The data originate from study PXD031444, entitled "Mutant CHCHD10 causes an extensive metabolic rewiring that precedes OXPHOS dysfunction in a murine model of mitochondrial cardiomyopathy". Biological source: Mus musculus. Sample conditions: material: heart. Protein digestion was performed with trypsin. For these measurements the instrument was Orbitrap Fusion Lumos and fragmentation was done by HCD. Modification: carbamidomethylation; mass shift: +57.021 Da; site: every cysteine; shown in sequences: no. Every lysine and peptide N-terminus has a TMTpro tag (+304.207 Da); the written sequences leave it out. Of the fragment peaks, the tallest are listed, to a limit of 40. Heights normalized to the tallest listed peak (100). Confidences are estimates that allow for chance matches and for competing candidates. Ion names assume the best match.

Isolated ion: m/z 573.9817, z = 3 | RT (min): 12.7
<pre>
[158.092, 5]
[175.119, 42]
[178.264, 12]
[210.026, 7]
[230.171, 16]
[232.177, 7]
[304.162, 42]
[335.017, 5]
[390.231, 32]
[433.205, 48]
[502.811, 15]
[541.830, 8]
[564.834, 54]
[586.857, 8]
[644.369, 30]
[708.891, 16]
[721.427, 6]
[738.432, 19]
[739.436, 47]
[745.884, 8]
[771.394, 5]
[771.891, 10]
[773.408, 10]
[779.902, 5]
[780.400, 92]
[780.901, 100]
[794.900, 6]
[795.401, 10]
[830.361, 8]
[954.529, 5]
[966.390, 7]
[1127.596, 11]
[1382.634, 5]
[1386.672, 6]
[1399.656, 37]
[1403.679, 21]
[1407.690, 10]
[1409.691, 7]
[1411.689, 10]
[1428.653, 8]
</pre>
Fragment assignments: y1 +R 175.119, y2 +E 304.162, y3 +E 433.205, y8 830.361, b4^2 502.811, b6^2 +PA 586.857, b7^2 +D 644.369, b8^2 +E 708.891, b9^2 +E 773.408, y1-NH3 158.092, y9-NH3 966.390
Candidate sequences:
  KH[Oxidation]GGPADEER [90%]
Monoisotopic mass: 1718.9197 Da | Error: +2.1 ppm | Matched intensity: 29% | Backbone bonds with an ion: 6 of 9 | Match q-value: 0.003 | Neutral mass: 1718.923 Da | Order not fixed by the main ion series: K1-H2, P5-A6